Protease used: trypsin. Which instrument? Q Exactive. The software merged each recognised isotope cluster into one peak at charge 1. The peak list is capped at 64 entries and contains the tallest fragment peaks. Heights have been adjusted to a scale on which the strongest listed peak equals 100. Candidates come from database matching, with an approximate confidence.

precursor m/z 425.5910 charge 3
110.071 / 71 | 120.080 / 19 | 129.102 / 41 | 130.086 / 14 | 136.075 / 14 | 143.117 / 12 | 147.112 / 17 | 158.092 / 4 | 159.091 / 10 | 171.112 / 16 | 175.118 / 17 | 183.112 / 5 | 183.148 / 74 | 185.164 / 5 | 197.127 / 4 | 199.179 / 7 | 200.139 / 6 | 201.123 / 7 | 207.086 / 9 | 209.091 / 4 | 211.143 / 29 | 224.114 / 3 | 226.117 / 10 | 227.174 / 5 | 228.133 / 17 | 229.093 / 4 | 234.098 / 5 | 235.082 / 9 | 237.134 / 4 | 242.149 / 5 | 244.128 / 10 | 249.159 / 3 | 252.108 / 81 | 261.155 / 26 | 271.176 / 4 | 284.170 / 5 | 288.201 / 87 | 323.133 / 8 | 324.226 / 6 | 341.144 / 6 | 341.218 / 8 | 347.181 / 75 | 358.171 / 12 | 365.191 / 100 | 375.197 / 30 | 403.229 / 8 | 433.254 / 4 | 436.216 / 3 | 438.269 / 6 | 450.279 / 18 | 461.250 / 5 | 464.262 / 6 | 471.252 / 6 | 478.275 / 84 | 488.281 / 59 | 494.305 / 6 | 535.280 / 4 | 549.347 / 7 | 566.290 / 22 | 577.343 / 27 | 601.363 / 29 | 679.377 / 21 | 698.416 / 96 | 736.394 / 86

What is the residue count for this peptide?
Its length is 11 residues.

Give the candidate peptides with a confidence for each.
HNLLVPILNNK, probability 99%

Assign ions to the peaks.
- 110.071: imm. H
- 129.102: y1-18
- 130.086: y1-17
- 147.112: y1
- 183.148: internal PI-28
- 197.127: internal VP
- 199.179: internal LL-28
- 200.139: internal NL-28
- 211.143: internal PI
- 224.114: a2
- 227.174: internal LL
- 228.133: internal NL
- 229.093: internal NN
- 234.098: b2-18
- 235.082: b2-17
- 244.128: y2-17
- 252.108: b2
- 261.155: y2
- 324.226: internal PIL
- 341.218: internal NLL
- 347.181: b3-18
- 358.171: y3-17
- 365.191: b3
- 375.197: y3
- 438.269: internal PILN
- 450.279: a4
- 461.250: b4-17
- 471.252: y4-17
- 478.275: b4
- 488.281: y4
- 549.347: a5
- 577.343: b5
- 601.363: y5
- 698.416: y6